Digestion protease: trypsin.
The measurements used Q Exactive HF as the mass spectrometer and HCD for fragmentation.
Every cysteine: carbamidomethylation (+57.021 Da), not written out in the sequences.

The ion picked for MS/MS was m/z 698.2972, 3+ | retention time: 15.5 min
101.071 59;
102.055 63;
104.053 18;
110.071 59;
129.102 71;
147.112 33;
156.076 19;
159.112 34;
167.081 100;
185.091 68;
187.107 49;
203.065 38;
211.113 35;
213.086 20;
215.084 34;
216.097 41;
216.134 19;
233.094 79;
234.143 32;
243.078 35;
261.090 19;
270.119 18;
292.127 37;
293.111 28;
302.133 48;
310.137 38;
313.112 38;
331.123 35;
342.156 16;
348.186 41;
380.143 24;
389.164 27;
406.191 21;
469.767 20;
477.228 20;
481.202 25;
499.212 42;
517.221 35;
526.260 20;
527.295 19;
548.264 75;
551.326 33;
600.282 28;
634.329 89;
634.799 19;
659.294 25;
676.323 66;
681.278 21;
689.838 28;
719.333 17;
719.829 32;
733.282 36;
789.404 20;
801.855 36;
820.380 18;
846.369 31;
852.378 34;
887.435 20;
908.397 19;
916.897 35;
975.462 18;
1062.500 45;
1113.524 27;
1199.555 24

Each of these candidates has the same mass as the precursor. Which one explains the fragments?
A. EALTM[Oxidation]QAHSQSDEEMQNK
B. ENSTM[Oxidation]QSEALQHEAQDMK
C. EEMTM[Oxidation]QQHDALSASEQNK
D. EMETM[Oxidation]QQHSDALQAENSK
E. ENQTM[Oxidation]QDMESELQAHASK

Answer: D, EMETM[Oxidation]QQHSDALQAENSK.

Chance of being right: 99%
Fragment annotation: {"101.071": "imm Q", "102.055": "a1", "104.053": "imm M", "110.071": "imm H", "129.102": "y1-H2O", "147.112": "y1", "216.134": "y2-H2O", "233.094": "a2", "234.143": "y2", "243.078": "b2-H2O", "261.090": "b2", "313.112": "ENS-H2O internal", "331.123": "ENS internal", "348.186": "y3", "477.228": "y4", "548.264": "y5", "600.282": "y11++", "659.294": "y6-NH3", "676.323": "y6", "719.333": "y13-H2O++", "719.829": "y13-NH3++", "789.404": "y7", "801.855": "y14++", "820.380": "y15-CH4SO++", "852.378": "y15++", "908.397": "y16-NH3++", "916.897": "y16++", "975.462": "y9", "1062.500": "y10", "1199.555": "y11"}